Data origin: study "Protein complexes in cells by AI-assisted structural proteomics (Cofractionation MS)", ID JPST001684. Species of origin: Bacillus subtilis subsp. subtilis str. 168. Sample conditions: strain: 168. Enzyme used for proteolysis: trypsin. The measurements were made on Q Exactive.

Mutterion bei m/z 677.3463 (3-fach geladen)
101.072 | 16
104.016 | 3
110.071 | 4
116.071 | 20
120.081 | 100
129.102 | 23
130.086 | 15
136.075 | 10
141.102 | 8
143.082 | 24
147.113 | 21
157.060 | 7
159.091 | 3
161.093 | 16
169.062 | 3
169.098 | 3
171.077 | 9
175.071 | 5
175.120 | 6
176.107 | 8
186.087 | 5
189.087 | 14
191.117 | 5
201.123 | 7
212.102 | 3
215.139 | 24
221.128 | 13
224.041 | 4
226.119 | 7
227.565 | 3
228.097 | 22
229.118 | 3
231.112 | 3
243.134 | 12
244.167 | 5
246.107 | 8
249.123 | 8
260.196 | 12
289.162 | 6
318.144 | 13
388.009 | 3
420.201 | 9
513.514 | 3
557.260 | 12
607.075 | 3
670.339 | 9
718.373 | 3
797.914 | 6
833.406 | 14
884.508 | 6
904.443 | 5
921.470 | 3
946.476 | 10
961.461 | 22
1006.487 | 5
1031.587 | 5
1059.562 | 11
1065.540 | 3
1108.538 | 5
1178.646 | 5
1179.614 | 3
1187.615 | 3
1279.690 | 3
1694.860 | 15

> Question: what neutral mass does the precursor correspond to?
Result 2029.017 Da; calc: (m/z − 1.00728) × 3.

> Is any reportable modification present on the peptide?
Modifications to report: none.

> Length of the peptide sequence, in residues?
17 residues.

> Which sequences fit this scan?
STFTGQETFFPREEILK
How sure: 99%

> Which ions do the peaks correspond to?
mz,ion
101.072,immonium Q
120.081,immonium F
129.102,y1-H2O
130.086,y1-NH3
147.113,y1
161.093,a2
171.077,b2-H2O
189.087,b2
260.196,y2
318.144,b3-H2O
884.508,y7
921.470,y15 2+
1031.587,y8
1178.646,y9
1279.690,y10
1694.860,y14

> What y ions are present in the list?
y1, y2, y7, y8, y9, y10, y14 and y15.

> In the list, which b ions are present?
b2.